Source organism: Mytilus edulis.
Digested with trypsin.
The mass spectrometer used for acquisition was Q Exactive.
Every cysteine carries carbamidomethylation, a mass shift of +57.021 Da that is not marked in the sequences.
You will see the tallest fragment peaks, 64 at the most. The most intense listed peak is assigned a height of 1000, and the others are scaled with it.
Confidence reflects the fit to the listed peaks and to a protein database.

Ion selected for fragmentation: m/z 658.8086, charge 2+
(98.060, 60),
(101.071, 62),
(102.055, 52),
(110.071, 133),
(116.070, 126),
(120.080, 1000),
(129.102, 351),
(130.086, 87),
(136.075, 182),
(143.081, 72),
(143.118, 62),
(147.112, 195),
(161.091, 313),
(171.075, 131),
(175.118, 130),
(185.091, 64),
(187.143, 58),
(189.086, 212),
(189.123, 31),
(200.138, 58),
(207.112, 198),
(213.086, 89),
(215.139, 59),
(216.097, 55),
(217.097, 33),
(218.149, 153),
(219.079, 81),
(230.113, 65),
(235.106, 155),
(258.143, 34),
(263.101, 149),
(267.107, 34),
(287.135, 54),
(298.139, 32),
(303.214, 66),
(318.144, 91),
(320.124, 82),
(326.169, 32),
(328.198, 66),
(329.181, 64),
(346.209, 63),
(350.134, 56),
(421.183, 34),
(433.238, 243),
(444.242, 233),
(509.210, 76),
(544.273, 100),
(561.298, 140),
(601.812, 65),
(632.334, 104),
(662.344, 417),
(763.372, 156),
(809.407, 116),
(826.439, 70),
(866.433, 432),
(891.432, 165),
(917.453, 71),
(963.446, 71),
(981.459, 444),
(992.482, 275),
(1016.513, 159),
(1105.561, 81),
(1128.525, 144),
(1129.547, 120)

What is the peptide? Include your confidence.
TSFDGFTQSQAK [high, 99%]

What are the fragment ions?
| m/z | ion |
|---|---|
| 120.080 | immonium F |
| 981.459 | y9 |
| 866.433 | y8 |
| 662.344 | y6 |
| 129.102 | y1-H2O |
| 161.091 | a2 |
| 433.238 | y4 |
| 189.086 | b2 |
| 207.112 | int. SF-CO |
| 147.112 | y1 |
| 235.106 | int. SF |
| 218.149 | y2 |
| 263.101 | int. FD |
| 1128.525 | y10 |
| 561.298 | y5 |
| 171.075 | b2-H2O |
| 809.407 | y7 |
| 544.273 | y5-NH3 |
| 318.144 | b3-H2O |
| 130.086 | y1-NH3 |
| 320.124 | int. FDG |
| 963.446 | y9-H2O |
| 328.198 | y3-H2O |
| 230.113 | int. TQ |
| 329.181 | y3-NH3 |
| 346.209 | y3 |
| 101.071 | immonium Q |
| 200.138 | y2-H2O |
| 350.134 | int. SFD |
| 216.097 | int. QS |
| 287.135 | int. SQA |
| 217.097 | int. SF-H2O |
Probably co-isolated: DPLTQMAEEKR (2+, m/z 659.33): y1 175.118, b2 213.086, y2 303.214, b3 326.169, y5 632.334, y6 763.372, y7 891.432, y8 992.482, y9 1105.561